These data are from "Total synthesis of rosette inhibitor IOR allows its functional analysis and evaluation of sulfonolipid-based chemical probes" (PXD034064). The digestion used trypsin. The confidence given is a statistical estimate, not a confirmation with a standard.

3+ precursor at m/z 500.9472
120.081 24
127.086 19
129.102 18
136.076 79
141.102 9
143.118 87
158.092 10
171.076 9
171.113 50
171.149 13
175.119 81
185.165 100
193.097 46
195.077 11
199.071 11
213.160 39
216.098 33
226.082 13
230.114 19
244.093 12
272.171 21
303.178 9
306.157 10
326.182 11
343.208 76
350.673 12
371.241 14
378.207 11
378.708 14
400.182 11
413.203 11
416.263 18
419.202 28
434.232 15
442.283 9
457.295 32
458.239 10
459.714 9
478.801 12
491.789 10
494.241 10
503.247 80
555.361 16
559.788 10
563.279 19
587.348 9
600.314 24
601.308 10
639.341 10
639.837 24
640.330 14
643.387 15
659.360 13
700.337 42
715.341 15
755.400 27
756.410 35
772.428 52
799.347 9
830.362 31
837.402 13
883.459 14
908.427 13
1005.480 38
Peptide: VIVALPAHHETASR - almost certain, 99%
Modified residues: none
Precursor mass error: -0.7 ppm
Matched intensity: 33%
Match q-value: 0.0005
From protein: Guanine nucleotide-binding protein subunit beta-like protein (PTSG_05652, F2UBU2)
Species: Salpingoeca rosetta
Residues whose order the peaks leave open: V1-I2, V3-A4, T11-S13
Peak assignments: 158.092: y1-NH3, 175.119: y1, 185.165: a2, 213.160: b2, 306.157: int(PAH), 350.673: y6^2, 419.202: y7^2, 434.232: y4, 494.241: y9-H2O^2, 503.247: y9^2, 559.788: y10^2, 563.279: y5, 700.337: y6, 837.402: y7, 908.427: y8, 1005.480: y9